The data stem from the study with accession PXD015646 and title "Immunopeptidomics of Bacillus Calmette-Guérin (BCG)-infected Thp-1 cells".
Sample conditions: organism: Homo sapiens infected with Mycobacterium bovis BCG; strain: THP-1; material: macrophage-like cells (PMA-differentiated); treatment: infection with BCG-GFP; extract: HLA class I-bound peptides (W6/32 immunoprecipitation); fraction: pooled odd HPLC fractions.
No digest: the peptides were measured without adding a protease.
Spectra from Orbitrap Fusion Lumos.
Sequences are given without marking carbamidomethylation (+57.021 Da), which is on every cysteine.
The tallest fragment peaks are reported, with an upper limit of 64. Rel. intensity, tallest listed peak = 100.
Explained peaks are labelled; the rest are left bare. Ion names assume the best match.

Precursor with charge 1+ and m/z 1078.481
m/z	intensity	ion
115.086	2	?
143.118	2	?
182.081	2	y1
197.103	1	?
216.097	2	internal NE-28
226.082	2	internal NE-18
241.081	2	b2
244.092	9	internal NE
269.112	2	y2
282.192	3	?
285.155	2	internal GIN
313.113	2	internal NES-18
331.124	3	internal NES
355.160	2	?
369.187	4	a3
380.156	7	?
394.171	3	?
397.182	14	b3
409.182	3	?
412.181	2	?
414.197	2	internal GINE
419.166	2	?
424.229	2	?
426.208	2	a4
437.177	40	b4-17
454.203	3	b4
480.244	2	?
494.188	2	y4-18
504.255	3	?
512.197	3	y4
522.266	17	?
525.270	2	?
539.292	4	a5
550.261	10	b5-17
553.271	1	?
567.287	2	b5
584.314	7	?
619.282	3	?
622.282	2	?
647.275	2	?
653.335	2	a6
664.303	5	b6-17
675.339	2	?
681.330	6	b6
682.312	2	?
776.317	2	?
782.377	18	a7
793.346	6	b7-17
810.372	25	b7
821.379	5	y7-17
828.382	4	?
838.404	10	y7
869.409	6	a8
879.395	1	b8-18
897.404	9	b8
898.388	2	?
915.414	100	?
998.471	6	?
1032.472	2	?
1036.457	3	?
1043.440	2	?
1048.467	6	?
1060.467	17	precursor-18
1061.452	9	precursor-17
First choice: [-17.0265]-QERGINESY, probability 0.99
Mods: cyclisation to pyroglutamate on the N-terminus; Elemental formula: C45H67N13O18; Share of listed intensity explained: 54%; Cleavages seen: 7 of 8; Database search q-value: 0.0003; Observed mass: 1077.474 Da; Residues the ladder does not order: Q1-E2